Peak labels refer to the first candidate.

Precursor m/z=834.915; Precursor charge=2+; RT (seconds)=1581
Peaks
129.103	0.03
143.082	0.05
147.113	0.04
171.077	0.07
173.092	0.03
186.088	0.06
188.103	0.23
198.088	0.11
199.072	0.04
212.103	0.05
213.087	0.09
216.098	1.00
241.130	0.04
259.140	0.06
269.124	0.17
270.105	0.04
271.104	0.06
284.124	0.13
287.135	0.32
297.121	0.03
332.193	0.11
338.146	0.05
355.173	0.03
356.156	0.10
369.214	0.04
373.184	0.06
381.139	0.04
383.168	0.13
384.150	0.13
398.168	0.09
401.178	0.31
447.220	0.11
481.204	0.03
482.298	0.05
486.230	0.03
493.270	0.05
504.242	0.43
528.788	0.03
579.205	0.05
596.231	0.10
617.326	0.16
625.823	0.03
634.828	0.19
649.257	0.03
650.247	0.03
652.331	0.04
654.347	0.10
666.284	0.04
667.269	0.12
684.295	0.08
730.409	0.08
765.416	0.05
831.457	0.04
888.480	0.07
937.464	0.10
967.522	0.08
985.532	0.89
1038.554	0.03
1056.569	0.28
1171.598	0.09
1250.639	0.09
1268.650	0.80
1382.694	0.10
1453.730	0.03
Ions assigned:
y1 +K 147.113
y3 +GQ 332.193
y4 +D 447.220
y5 +G 504.242
y6 +I 617.326
y7 +L 730.409
y8 +T 831.457
y9 +G 888.480
y10 +P 985.532
y10 2+ 493.270
y11 +A 1056.569
y11 2+ 528.788
y12 +D 1171.598
y13 +P 1268.650
y13 2+ 634.828
y14 +N 1382.694
y15 +A 1453.730
b2 +NT 216.098
b3 +A 287.135
b4 +N 401.178
b7 +PDA 684.295
y1-H2O 129.103
y5-H2O 486.230
y10-H2O 967.522
y11-H2O 1038.554
y13-H2O 1250.639
y13-H2O 2+ 625.823
b2-H2O 198.088
b2-NH3 199.072
b3-H2O 269.124
b4-H2O 383.168
b4-NH3 384.150
b5-NH3 481.204
b6-NH3 596.231
b7-H2O 666.284
b7-NH3 667.269
a2 188.103
a3 259.140
a4 373.184
internal TA 173.092
internal AN 186.088
internal NP 212.103
internal PD 213.087
internal PDA 284.124
internal PGTL 369.214
internal ANPD 398.168
internal PGTLI 482.298
Candidate: NTANPDAPGTLIGDGQK
Estimated confidence: 99%
Lower-ranked matches: none in contention
Protein's organism: Photorhabdus laumondii

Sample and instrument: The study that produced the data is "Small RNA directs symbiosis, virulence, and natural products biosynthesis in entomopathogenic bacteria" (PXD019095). Origin (species): Photorhabdus laumondii. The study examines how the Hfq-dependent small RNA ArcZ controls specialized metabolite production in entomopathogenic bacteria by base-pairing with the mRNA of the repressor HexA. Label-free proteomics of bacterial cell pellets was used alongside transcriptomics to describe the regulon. Enzymatic digestion was performed using trypsin. MS instrument: Q Exactive.